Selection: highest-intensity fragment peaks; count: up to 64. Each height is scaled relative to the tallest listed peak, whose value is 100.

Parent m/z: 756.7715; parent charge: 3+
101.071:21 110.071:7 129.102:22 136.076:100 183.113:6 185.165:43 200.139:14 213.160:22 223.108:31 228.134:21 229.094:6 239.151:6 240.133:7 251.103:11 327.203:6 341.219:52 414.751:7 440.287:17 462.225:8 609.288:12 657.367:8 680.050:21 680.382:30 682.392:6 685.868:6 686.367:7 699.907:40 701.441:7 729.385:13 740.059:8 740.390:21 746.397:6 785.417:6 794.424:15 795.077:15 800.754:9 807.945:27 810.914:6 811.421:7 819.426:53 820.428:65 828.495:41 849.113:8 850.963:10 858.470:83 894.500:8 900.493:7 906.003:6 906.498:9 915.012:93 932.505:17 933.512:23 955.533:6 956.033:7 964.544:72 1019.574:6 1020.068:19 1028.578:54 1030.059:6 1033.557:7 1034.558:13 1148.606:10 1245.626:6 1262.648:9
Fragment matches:
| m/z | ion |
|---|---|
| 101.071 | imm. Q |
| 129.102 | y1-H2O |
| 185.165 | a2 |
| 200.139 | internal VQ-CO |
| 213.160 | b2 |
| 228.134 | internal VQ |
| 327.203 | internal VQV |
| 341.219 | b3 |
| 440.287 | b4 |
| 699.907 | y12++ |
| 701.441 | y5 |
| 807.945 | y14++ |
| 858.470 | y15++ |
| 906.003 | y16-H2O++ |
| 906.498 | y16-NH3++ |
| 915.012 | y16++ |
| 955.533 | y17-H2O++ |
| 956.033 | y17-NH3++ |
| 964.544 | y17++ |
| 1019.574 | y18-H2O++ |
| 1020.068 | y18-NH3++ |
| 1028.578 | y18++ |
Hits:
#1 IVQVITTDGILIEGDLRREK (prob. 0.90)
PTMs: none
Chemical formula: C99H174N28O32
Precursor error: +3.4 ppm
Share of listed intensity explained: 49%
Backbone bonds with an ion: 7 of 19
Source protein: Small ribosomal subunit protein uS13 (rpsM, B2UNG5)
Taxon: Akkermansia muciniphila
Probably co-isolated: SYNNTLPIFGEEK (2+), giving b2 251.103, y5 609.288, y7 819.426, y8 932.505, y9 1033.557

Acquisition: Species: Akkermansia muciniphila ATCC BAA-835. Sample conditions: strain: MucT (ATCC BAA-835); material: cells; medium: basal medium; treatment: vehicle control; time: 12 h. Protein digestion was performed with trypsin. The fragmentation method was HCD, and the measurements were made on Orbitrap Exploris 480.